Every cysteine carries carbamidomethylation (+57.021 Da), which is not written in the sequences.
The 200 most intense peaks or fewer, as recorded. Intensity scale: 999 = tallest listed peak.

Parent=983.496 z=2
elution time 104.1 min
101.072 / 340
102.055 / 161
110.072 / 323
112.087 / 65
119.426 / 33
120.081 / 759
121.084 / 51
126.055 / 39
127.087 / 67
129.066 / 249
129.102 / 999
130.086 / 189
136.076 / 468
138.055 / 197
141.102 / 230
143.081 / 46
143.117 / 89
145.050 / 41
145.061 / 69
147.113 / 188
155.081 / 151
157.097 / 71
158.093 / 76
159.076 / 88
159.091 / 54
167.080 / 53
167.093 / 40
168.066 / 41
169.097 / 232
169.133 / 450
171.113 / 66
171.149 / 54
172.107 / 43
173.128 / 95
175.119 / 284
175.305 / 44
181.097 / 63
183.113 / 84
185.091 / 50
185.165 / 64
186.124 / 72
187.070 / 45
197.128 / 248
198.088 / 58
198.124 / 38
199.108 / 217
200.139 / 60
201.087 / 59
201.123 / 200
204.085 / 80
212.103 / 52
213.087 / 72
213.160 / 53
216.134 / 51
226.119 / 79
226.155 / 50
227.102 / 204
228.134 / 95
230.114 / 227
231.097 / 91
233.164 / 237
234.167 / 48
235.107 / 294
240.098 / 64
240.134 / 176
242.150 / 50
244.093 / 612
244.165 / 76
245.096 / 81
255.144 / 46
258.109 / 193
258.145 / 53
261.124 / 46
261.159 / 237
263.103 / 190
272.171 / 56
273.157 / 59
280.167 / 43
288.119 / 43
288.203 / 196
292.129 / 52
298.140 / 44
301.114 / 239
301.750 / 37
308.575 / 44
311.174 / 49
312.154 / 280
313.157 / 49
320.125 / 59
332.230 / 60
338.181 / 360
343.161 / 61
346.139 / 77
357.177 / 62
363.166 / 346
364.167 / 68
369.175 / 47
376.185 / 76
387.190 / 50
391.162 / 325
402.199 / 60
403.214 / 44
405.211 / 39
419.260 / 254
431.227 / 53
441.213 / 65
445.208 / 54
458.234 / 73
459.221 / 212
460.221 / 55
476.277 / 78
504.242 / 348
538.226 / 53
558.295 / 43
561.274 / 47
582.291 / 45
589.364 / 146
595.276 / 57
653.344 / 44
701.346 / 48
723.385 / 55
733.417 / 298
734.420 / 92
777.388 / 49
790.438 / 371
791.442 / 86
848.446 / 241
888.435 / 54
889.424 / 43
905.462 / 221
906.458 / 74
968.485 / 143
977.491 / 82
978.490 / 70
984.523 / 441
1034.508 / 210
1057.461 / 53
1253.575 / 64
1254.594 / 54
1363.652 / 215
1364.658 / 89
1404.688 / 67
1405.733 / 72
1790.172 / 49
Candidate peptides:
1) GADFLVTEVEN[Deamidated]GGSLGSKKG (very strong)
Modifications: deamidation on N11
Monoisotopic mass: 1964.9691 Da
Share of listed intensity explained: 32%
Protein: Pyruvate kinase PKM (PKM, P14618)
Position in protein: 189-208
Taxon: Homo sapiens
Measured neutral mass: 1964.977 Da
Residues the ladder does not order: G1-A2, T7-V9, G13-S14, K18-G20
Matched peaks: 101.072 -> a2 | 102.055 -> immonium E | 120.081 -> immonium F | 121.084 -> immonium F isotope | 129.066 -> b2 | 186.124 -> y2-H2O | 240.134 -> internal-GSL-H2O | 244.093 -> b3 | 245.096 -> b3 isotope | 255.144 -> internal-GSK-H2O | 258.145 -> internal-GSL | 273.157 -> internal-GSK | 332.230 -> y3 | 363.166 -> a4 | 364.167 -> a4 isotope | 376.185 -> internal-DFL | 391.162 -> b4 | 419.260 -> y4 | 476.277 -> y5 | 504.242 -> b5 | 558.295 -> y12-H2O++ | 589.364 -> y6 | 733.417 -> y8 | 734.420 -> y8 isotope | 790.438 -> y9 | 791.442 -> y9 isotope | 888.435 -> y10-NH3 | 905.462 -> y10 | 906.458 -> y10 isotope | 1034.508 -> y11 | 1363.652 -> y14 | 1364.658 -> y14 isotope

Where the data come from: The sample originates from Homo sapiens. Experimental condition: strain: HUVEC (primary human umbilical vein endothelial cells); material: endothelial cells; extract: cytoplasmic protein fraction; treatment: untreated control; method: Q Exactive, data-dependent acquisition, label-free. Precursors were fragmented using HCD.